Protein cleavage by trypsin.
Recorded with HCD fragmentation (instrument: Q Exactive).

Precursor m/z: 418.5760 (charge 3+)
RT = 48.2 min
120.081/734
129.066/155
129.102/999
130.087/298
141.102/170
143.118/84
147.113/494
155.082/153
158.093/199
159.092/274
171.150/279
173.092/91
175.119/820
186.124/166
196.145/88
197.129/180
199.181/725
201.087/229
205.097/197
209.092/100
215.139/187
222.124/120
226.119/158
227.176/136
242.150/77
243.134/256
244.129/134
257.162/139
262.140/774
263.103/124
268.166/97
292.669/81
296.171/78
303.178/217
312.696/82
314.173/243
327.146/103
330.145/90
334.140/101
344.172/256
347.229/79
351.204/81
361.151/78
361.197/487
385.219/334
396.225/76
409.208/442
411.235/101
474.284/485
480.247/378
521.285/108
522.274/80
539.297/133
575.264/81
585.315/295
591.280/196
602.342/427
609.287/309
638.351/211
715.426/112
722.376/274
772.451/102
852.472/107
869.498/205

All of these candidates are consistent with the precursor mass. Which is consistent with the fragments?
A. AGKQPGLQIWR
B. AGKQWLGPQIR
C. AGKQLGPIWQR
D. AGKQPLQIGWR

Option A.

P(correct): 0.99
Labelled peaks: 175.119 (y1), 120.081 (b3-H2O^2), 361.197 (y2), 474.284 (y3), 602.342 (y4), 385.219 (b4), 585.315 (y4-NH3), 159.092 (imm. W), 344.172 (y2-NH3), 869.498 (y7), 158.093 (y1-NH3), 129.066 (b2), 257.162 (b3), 539.297 (b6), 715.426 (y5), 521.285 (b6-H2O), 852.472 (y7-NH3), 772.451 (y6), 411.235 (int. GKQP), 268.166 (int. PGL), 522.274 (b6-NH3), 396.225 (int. QPGL)